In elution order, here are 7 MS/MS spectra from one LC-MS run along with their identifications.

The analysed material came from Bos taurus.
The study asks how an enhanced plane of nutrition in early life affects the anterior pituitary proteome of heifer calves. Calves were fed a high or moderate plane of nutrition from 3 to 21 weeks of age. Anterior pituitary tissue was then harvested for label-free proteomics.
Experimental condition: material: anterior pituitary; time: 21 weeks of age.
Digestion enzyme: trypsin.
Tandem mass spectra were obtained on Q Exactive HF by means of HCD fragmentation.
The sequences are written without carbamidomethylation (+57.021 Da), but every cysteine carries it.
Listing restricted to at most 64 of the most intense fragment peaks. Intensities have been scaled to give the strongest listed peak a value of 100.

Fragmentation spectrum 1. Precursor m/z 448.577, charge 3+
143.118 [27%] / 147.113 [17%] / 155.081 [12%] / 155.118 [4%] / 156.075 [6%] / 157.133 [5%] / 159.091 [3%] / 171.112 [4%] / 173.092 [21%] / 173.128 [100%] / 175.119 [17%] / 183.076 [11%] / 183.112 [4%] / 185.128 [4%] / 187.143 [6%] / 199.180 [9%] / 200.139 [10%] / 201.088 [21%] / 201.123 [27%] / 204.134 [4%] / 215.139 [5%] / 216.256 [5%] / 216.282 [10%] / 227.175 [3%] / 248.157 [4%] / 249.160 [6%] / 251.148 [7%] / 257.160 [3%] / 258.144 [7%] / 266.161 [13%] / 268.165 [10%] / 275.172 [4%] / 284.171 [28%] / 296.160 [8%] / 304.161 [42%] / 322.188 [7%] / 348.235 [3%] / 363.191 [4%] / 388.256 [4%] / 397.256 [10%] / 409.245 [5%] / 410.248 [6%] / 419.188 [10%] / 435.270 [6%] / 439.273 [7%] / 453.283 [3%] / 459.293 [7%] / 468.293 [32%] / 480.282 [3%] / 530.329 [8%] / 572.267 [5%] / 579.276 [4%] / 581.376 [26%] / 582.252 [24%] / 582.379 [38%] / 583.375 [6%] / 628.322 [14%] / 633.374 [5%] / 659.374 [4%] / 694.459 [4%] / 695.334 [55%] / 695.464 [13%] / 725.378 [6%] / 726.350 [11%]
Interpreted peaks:
147.11,y1
275.17,y2
388.26,y3
459.29,y4
530.33,y5
659.37,y6
200.14,b2
572.27,b5
257.16,y2-H2O
258.14,y2-NH3
183.11,b2-NH3
Matches:
  AKQEDLEAALQK, strong
Protein: Keratin, type II cytoskeletal 7 (KRT7, Q29S21)
Location: 353-364
Measured neutral mass: 1342.709 Da

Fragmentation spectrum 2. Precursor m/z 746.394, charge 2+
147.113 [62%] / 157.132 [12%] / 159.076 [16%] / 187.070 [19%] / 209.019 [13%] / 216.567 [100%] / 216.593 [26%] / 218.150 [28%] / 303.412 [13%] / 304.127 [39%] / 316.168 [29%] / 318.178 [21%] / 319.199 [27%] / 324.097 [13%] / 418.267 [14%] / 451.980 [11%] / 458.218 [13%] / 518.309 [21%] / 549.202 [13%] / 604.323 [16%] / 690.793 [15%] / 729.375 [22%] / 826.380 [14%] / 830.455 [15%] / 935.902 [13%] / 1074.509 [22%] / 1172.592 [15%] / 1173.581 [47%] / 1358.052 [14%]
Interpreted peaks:
147.11,y1
218.15,y2
319.20,y3
418.27,y4
830.46,b7
1074.51,b9
1173.58,b10
Matches:
  IGIFRQDEDVTAK, strong
Measured neutral mass: 1490.773 Da

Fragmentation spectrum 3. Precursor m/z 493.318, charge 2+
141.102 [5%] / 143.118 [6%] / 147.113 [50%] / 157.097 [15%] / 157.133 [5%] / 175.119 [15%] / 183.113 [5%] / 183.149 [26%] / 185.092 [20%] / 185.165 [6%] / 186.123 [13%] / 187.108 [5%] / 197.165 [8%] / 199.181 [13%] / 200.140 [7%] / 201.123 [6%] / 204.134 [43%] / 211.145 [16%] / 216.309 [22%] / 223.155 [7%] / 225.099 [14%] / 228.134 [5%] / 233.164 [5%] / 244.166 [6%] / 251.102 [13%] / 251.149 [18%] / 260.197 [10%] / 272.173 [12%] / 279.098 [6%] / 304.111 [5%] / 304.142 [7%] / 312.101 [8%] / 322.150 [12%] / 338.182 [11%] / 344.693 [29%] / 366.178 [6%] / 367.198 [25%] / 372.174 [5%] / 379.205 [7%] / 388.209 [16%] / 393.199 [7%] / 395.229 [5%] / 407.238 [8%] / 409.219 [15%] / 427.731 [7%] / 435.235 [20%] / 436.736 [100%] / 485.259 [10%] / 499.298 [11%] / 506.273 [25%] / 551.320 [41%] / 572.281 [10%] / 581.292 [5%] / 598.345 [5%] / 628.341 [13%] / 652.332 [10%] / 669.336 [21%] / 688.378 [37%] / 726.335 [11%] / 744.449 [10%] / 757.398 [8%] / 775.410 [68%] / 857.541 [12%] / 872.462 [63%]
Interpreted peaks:
147.11,y1
260.20,y2
744.45,y6
857.54,y7
Matches:
  KLEELLIK, strong
Protein: Transcription elongation factor SPT6 (SUPT6H, A0A3Q1LVF3)
Location: 1442-1449
Measured neutral mass: 984.621 Da

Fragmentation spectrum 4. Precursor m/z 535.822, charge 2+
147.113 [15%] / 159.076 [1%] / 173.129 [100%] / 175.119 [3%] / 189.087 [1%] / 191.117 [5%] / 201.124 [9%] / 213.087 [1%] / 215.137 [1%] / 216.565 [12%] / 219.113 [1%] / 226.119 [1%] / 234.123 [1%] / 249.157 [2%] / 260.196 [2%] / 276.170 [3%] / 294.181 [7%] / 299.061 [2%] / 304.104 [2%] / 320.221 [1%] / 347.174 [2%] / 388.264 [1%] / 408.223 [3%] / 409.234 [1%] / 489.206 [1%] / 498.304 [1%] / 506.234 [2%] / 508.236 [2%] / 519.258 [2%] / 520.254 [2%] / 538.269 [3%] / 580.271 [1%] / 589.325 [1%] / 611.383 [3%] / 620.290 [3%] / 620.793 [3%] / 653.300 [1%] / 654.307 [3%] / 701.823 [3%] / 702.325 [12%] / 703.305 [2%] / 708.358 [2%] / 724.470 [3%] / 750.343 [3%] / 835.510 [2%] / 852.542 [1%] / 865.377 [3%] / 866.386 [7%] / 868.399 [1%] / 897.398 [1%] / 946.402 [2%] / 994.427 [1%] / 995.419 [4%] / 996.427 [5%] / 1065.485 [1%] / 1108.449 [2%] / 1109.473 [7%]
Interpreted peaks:
147.11,y1
260.20,y2
498.30,y4
611.38,y5
724.47,y6
852.54,y7
219.11,b2
347.17,b3
835.51,y7-NH3
191.12,a2
Matches:
  AFQIITHLK, strong
Protein: Inhibitor of nuclear factor kappa-B kinase-interacting protein (IKBIP, A2VE53)
Location: 111-119
Measured neutral mass: 1069.629 Da

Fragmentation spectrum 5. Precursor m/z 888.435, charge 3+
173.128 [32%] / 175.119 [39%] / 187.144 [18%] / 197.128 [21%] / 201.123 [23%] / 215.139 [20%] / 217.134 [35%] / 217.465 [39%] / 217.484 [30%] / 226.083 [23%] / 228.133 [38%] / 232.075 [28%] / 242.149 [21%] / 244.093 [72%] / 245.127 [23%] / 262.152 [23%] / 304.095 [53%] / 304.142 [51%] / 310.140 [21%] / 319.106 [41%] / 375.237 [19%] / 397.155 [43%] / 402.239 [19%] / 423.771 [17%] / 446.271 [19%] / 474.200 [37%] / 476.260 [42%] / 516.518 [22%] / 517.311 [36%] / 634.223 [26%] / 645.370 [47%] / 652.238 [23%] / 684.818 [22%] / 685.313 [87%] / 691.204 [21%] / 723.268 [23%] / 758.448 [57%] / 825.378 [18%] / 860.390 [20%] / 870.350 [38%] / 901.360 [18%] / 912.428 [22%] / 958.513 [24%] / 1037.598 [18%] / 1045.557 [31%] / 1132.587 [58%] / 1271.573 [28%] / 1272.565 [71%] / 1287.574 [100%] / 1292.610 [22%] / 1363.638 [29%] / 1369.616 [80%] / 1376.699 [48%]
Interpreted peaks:
175.12,y1
262.15,y2
375.24,y3
446.27,y4
517.31,y5
645.37,y6
758.45,y7
958.51,y9
1045.56,y10
1132.59,y11
1376.70,y13
215.14,b2
1287.57,b11
245.13,y2-NH3
197.13,b2-H2O
187.14,a2
Matches:
  LTESVNRDNEEPFSSAEIQAALSR, very strong
Protein: DNA replication licensing factor MCM3 (MCM3, A4FUD9)
Location: 768-791
Measured neutral mass: 2662.283 Da

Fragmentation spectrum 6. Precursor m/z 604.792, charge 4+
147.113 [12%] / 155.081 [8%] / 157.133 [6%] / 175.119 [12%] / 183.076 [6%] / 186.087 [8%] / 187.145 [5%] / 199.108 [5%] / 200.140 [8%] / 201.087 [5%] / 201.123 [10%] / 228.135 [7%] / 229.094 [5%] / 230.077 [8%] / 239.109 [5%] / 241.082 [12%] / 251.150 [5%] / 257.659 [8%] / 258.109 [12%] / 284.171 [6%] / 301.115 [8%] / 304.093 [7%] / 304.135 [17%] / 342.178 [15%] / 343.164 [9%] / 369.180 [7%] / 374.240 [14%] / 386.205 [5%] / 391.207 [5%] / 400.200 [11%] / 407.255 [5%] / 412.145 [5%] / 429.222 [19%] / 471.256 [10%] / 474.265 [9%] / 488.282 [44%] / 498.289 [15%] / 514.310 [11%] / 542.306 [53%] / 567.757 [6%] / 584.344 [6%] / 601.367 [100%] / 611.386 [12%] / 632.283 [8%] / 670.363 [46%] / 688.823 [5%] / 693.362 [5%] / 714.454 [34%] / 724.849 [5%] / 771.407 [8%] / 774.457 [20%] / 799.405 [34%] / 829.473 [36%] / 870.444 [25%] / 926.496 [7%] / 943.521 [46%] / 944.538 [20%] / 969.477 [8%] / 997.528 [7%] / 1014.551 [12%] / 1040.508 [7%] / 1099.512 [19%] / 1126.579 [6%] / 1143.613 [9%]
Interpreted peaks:
175.12,y1
474.27,y4
567.76,y9²⁺
632.28,y10²⁺
688.82,y11²⁺
400.20,b3
969.48,b8
1040.51,b9
693.36,b6-H2O
Matches:
  YVHPLTEEAIEEMERDGLER, strong
Protein: Ferrochelatase, mitochondrial (FECH, P22600)
Location: 158-177
Measured neutral mass: 2415.139 Da
Looks chimeric with: GRNTLQEANDILNNLK (3+, m/z 604.99): y1 147.11, y3 374.24, b4 429.22, y4 488.28, b5 542.31, y5 601.37, b6 670.36, y6 714.45, b7 799.41, y7 829.47, b8 870.44, y8 943.52, y9 1014.55, b10 1099.51

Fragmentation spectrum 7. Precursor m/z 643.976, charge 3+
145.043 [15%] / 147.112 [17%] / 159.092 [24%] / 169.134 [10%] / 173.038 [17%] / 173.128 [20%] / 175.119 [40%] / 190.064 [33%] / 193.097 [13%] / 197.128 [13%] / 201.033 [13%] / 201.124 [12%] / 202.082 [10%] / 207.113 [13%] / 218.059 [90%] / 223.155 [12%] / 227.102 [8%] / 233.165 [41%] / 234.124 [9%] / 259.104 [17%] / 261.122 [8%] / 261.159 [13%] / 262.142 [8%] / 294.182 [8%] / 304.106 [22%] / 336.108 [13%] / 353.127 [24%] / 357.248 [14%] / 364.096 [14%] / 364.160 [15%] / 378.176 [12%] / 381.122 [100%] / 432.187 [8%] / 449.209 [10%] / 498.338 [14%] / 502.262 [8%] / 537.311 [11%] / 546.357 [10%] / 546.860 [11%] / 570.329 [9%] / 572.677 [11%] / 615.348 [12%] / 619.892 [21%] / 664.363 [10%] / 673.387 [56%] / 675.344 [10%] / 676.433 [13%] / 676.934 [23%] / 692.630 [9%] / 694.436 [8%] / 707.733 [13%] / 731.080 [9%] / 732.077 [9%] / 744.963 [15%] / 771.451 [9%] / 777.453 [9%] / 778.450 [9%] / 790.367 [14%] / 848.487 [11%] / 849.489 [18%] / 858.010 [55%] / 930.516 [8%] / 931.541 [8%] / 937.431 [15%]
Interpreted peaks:
175.12,y1
675.34,y6
790.37,y7
937.43,y8
261.16,b2
233.17,a2
Matches:
  FLDYGIFHFDGSEVQR, strong
Protein: Synaptojanin-1 (SYNJ1, O18964)
Location: 358-373
Measured neutral mass: 1928.906 Da